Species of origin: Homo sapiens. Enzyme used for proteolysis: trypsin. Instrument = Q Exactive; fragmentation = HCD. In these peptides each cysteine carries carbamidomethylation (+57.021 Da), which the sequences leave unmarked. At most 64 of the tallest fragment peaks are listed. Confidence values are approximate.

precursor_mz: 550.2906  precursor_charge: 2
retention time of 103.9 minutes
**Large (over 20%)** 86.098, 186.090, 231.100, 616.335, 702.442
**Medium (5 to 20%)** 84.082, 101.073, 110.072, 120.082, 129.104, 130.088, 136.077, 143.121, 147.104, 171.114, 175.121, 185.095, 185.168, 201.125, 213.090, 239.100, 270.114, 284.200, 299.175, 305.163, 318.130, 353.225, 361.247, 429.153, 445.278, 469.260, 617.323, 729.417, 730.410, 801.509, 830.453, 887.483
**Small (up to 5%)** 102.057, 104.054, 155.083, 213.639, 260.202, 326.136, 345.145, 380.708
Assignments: 86.098 imm(L/I) | 616.335 y4 | 185.095 a2 | 887.483 y7 | 729.417 y5 | 120.082 imm(F) | 175.121 y1 | 213.090 b2 | 469.260 y3 | 270.114 b3 | 305.163 y2-NH3 | 155.083 internal-PG
Proposed peptides:
1. DPGTIFFFR - near certain
Elemental formula: C54H74N12O13; Monoisotopic mass: 1098.5498 Da; Precursor mass error: +15.3 ppm; Intensity explained: 46%; Bonds covered: 6 of 8; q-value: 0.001; Protein match: Required for meiotic nuclear division protein 1 homolog (RMND1, Q9NWS8); Position in protein: 222-230; Species: Homo sapiens; Observed mass: 1098.567 Da; Cleavage: one end was not made by the enzyme